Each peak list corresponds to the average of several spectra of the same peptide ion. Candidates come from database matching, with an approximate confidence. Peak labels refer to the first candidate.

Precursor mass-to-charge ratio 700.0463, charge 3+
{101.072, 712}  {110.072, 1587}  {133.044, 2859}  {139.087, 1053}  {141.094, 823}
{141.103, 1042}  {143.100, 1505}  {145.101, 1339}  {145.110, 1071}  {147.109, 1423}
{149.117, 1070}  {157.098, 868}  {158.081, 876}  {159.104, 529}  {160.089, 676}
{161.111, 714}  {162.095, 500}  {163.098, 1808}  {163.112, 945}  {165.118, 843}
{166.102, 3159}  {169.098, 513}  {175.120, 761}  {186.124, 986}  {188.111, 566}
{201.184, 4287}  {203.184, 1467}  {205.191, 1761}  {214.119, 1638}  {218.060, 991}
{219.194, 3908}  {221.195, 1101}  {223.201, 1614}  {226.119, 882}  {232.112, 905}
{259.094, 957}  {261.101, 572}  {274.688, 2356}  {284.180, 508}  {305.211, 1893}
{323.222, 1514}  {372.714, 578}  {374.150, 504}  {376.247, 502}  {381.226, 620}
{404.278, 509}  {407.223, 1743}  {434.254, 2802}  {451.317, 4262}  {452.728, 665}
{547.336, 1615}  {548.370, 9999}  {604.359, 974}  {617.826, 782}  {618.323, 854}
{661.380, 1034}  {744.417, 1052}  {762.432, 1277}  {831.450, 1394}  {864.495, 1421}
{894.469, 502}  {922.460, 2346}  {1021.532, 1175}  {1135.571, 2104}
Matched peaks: 133.044 -> C(cam) immonium, 274.688 -> y2 2+, 305.211 -> whole tag, 374.150 -> C(cam)VN internal, 434.254 -> b1, 451.317 -> y1, 547.336 -> b2, 548.370 -> y2, 604.359 -> b3, 661.380 -> b4, 744.417 -> b5-H2O, 762.432 -> b5, 864.495 -> y5, 894.469 -> a6, 922.460 -> b6, 1021.532 -> b7, 1135.571 -> b8
Peptide call: (itraq8)-ELGGTC(cam)VNVGC(cam)VPK(itraq8)
Posterior probability: 0.99
Could also be: none found
Modifications: an iTRAQ 8-plex tag on the N-terminus, carbamidomethylation on C6, carbamidomethylation on C11 and an iTRAQ 8-plex tag on K14 | Chemical formula: C75[13C]14H152N24[15N]2O27S2 | Theoretical neutral mass: 2097.1172 Da | Matched intensity: 41% | Cleavages seen: 11 of 13 | From protein: Glutathione reductase (gor, P06715) | Protein's organism: Escherichia coli | Residues the ladder does not order: G10-V12

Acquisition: The sample was taken from Escherichia coli. The method of fragmentation was HCD.